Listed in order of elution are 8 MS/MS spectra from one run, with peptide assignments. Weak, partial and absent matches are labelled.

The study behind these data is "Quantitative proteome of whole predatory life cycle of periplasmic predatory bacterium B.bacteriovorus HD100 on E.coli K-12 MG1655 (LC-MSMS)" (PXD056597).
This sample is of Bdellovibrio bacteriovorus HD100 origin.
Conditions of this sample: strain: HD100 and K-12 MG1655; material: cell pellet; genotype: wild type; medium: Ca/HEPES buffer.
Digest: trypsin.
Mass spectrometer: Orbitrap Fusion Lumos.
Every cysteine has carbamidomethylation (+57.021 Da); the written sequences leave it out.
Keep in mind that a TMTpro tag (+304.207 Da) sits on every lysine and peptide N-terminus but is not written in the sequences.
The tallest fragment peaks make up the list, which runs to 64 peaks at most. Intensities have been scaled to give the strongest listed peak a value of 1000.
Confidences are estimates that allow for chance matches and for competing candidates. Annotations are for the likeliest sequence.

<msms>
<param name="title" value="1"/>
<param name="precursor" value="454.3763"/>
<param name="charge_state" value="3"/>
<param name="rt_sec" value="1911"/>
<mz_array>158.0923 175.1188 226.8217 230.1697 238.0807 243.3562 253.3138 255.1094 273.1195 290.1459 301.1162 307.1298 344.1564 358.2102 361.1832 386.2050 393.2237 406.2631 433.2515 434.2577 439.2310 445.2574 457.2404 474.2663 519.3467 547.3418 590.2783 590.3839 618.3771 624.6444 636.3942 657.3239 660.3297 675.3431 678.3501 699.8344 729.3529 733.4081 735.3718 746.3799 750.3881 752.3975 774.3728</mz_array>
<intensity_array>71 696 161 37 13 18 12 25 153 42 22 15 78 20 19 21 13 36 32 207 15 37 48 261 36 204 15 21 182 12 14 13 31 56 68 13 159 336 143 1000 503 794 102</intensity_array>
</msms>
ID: unidentified

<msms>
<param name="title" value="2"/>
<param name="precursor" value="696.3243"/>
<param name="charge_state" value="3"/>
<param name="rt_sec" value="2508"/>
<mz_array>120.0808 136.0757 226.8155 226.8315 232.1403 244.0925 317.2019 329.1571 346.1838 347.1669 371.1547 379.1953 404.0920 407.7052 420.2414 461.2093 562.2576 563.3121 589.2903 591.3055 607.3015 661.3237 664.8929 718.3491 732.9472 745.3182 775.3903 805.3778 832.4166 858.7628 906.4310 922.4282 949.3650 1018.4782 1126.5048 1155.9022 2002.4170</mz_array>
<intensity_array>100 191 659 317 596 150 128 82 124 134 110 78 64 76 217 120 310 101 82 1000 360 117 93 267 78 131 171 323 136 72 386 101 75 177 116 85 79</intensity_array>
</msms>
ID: no confident match

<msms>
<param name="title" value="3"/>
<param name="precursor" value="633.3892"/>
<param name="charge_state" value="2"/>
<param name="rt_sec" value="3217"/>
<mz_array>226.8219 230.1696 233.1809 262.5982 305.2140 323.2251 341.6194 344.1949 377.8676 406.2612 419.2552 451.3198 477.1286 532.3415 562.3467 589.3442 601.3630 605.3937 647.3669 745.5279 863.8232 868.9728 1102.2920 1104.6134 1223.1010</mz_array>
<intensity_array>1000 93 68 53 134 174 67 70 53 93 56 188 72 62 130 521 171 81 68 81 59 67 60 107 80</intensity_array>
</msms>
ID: not identified

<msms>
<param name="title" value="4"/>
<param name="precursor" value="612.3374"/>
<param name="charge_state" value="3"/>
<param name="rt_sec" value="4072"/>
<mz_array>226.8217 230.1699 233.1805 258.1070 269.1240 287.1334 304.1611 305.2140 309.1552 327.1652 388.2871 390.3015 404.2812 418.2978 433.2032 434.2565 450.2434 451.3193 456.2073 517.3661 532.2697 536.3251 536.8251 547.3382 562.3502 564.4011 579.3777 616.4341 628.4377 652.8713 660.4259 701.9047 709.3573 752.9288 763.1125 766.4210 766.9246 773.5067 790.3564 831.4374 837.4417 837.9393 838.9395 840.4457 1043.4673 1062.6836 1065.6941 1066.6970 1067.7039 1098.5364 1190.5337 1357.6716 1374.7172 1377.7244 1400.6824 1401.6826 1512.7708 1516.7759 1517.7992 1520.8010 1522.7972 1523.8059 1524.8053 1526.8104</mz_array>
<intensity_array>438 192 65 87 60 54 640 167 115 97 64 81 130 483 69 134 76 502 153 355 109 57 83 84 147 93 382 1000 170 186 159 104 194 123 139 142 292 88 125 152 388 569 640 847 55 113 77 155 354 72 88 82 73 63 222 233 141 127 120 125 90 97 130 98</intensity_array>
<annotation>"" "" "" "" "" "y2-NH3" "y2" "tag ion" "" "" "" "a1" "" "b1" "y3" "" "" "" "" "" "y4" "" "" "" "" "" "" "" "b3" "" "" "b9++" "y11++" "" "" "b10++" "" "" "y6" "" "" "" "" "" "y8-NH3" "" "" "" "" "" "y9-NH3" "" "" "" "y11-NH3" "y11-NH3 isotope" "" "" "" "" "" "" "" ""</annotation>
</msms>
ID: LPLFNREEVEER
Confidence: fairly confident, 95%
Alternatives: none
Monoisotopic mass: 1833.9910 Da; Precursor mass error: -0.3 ppm; Backbone bonds with an ion: 6 of 11; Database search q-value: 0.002; Organism: Bdellovibrio bacteriovorus; Residues the ladder does not order: P2-L3, F4-R6, E11-R12

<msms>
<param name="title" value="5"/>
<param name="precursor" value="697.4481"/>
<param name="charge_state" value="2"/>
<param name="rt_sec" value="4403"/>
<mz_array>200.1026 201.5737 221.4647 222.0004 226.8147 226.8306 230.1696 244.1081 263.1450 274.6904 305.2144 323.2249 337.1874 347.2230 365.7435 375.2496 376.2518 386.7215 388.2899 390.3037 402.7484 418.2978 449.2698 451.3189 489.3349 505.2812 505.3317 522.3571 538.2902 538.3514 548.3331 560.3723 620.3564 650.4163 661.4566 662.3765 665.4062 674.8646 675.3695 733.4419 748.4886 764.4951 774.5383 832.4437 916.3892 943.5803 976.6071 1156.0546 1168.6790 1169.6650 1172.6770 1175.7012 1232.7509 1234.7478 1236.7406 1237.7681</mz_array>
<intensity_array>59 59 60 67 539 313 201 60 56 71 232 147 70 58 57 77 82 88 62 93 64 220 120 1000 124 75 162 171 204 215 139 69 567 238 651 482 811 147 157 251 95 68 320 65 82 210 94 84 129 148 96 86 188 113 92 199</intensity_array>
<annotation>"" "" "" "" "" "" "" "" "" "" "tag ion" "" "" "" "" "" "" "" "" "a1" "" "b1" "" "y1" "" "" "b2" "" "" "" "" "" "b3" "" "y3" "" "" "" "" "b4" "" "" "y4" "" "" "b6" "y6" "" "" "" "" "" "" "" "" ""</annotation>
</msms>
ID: ISDLPLK
Confidence: doubtful, 25%
Alternatives: ISDLPIK (doubtful, 25%)

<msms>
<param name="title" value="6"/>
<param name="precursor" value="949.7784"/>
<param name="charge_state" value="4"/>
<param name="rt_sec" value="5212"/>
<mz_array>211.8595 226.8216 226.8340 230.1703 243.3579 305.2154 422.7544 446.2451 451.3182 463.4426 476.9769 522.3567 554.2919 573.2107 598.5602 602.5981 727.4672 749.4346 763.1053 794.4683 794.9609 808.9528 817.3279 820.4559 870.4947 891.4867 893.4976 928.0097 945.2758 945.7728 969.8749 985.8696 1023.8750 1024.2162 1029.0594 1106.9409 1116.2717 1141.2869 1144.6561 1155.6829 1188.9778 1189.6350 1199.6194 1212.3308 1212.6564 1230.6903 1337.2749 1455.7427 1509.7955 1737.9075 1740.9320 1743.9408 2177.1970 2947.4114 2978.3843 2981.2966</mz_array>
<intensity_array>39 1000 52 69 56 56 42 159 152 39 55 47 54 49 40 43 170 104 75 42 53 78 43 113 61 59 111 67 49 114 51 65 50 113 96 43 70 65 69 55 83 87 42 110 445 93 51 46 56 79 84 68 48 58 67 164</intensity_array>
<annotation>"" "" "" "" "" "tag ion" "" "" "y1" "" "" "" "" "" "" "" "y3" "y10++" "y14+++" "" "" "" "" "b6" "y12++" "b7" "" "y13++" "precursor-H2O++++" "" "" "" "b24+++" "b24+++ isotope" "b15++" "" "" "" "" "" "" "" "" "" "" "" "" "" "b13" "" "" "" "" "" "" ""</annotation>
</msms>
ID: AGTTGQAFSLVGDKDIESLGRIEDYLK
Confidence: fairly confident, 90%
Alternatives: none
Monoisotopic mass: 3795.0876 Da; Precursor mass error: -0.8 ppm; Backbone bonds with an ion: 8 of 26; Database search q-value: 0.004; Organism: Bdellovibrio bacteriovorus; Residues the ladder does not order: A1-Q6, F8-D13, I16-E17, S18-D24, Y25-L26

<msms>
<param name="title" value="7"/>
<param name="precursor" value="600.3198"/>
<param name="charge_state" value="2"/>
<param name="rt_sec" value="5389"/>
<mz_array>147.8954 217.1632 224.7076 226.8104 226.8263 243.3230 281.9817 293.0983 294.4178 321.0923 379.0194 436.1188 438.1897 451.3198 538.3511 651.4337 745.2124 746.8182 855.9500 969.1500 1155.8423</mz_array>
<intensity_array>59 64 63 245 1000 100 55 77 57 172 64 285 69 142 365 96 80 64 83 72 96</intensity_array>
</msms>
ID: not identified

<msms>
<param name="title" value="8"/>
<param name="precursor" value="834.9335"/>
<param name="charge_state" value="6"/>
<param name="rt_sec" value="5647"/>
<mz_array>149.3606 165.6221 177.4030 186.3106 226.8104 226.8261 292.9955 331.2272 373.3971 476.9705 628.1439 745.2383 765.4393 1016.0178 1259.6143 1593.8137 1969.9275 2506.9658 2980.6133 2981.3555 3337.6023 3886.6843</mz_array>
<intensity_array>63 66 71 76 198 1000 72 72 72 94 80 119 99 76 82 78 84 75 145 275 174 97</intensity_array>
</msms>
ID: none found